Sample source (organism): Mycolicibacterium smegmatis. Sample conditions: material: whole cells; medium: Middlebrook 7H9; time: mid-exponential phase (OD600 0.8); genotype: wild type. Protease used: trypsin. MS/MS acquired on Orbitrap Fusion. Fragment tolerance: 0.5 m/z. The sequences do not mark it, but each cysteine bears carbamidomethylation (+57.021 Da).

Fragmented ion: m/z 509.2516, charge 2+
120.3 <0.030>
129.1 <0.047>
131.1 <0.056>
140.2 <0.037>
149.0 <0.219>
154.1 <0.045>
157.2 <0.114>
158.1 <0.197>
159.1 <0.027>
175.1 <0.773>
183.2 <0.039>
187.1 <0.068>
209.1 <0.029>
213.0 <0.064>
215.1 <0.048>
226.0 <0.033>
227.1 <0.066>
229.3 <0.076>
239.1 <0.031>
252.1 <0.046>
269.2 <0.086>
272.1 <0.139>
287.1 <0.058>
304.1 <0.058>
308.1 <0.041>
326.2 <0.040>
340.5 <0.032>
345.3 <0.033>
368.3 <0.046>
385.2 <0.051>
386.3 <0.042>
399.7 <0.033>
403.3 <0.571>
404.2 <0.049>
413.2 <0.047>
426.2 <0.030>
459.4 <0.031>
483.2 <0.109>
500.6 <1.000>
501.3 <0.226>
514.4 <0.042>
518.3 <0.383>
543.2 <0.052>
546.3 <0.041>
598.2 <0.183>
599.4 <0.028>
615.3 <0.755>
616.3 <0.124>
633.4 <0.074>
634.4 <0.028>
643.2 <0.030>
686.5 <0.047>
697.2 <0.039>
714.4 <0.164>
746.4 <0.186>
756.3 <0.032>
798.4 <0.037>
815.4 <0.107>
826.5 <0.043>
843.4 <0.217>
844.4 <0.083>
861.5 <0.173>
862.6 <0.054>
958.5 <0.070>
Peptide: RDIDDVER, 0.99
Mods: none; Formula: C40H68N14O17; Theoretical neutral mass: 1016.4887 Da; Precursor error: -0.0 ppm; Matched intensity: 71%; Bond coverage: 7 of 7; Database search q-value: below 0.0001; Protein's organism: Mycolicibacterium smegmatis; Observed mass: 1016.489 Da
Fragment annotation: 500.6 = p-H2O^2, 175.1 = y(1), 615.3 = b(5), 403.3 = y(3), 518.3 = y(4), 843.4 = b(7), 158.1 = y(1)-NH3, 746.4 = y(6), 598.2 = b(5)-NH3, 861.5 = y(7), 714.4 = b(6), 272.1 = b(2), 157.2 = y(1)-H2O, 483.2 = b(4)-NH3, 815.4 = a(7), 633.4 = y(5), 304.1 = y(2), 287.1 = y(2)-NH3, 862.6 = y(7) 13C, 404.2 = y(3) 13C, 129.1 = a(1), 368.3 = b(3)-NH3, 634.4 = y(5) 13C, 599.4 = b(5)-NH3 13C